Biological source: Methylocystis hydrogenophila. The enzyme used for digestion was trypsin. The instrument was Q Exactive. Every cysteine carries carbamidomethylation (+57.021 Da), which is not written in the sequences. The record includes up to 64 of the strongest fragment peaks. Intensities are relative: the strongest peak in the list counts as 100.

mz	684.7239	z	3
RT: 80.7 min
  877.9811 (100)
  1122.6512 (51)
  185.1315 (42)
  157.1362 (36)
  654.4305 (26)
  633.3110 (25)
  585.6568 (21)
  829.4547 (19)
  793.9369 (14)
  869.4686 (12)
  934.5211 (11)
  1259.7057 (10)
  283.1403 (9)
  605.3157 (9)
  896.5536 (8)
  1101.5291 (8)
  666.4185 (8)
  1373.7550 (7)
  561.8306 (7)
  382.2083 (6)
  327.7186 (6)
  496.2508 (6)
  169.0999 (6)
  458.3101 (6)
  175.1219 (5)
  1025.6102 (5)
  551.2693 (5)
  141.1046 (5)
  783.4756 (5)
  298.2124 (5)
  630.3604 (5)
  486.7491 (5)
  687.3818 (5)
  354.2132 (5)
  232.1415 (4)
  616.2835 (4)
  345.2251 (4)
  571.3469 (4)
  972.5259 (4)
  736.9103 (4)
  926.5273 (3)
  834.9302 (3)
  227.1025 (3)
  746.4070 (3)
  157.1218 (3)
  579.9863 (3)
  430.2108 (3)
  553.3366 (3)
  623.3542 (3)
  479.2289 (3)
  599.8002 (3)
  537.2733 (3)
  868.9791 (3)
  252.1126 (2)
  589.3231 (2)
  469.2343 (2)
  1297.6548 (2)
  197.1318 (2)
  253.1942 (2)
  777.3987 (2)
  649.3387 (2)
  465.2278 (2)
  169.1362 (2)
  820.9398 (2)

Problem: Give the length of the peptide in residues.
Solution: A total of 19 residues.

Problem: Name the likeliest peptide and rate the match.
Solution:
1) AIIPANVNHPELEPVIIGR 0.99

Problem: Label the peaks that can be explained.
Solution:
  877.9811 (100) y16^2+
  1122.6512 (51) y10
  185.1315 (42) b2
  157.1362 (36) a2
  654.4305 (26) y6
  633.3110 (25) internal PANVNH
  585.6568 (21) y16^3+
  829.4547 (19) y15^2+
  793.9369 (14) y14^2+
  869.4686 (12) y16-NH3^2+
  934.5211 (11) y17^2+
  1259.7057 (10) y11
  283.1403 (9) internal PAN
  605.3157 (9) ?
  896.5536 (8) y8
  1101.5291 (8) ?
  666.4185 (8) ?
  1373.7550 (7) y12
  561.8306 (7) y10^2+
  382.2083 (6) internal PANV
  327.7186 (6) y6^2+
  496.2508 (6) internal PANVN
  169.0999 (6) ?
  458.3101 (6) y4
  175.1219 (5) y1
  1025.6102 (5) y9
  551.2693 (5) ?
  141.1046 (5) ?
  783.4756 (5) y7
  298.2124 (5) b3
  630.3604 (5) y11^2+
  486.7491 (5) ?
  687.3818 (5) y12^2+
  354.2132 (5) ?
  232.1415 (4) y2
  616.2835 (4) ?
  345.2251 (4) y3
  571.3469 (4) ?
  972.5259 (4) ?
  736.9103 (4) y13^2+
  926.5273 (3) ?
  834.9302 (3) ?
  227.1025 (3) internal PE
  746.4070 (3) ?
  157.1218 (3) ?
  579.9863 (3) ?
  430.2108 (3) ?
  553.3366 (3) ?
  623.3542 (3) y17^3+
  479.2289 (3) ?
  599.8002 (3) ?
  537.2733 (3) ?
  868.9791 (3) y16-H2O^2+
  252.1126 (2) ?
  589.3231 (2) ?
  469.2343 (2) ?
  1297.6548 (2) ?
  197.1318 (2) ?
  253.1942 (2) ?
  777.3987 (2) ?
  649.3387 (2) ?
  465.2278 (2) ?
  169.1362 (2) ?
  820.9398 (2) y15-NH3^2+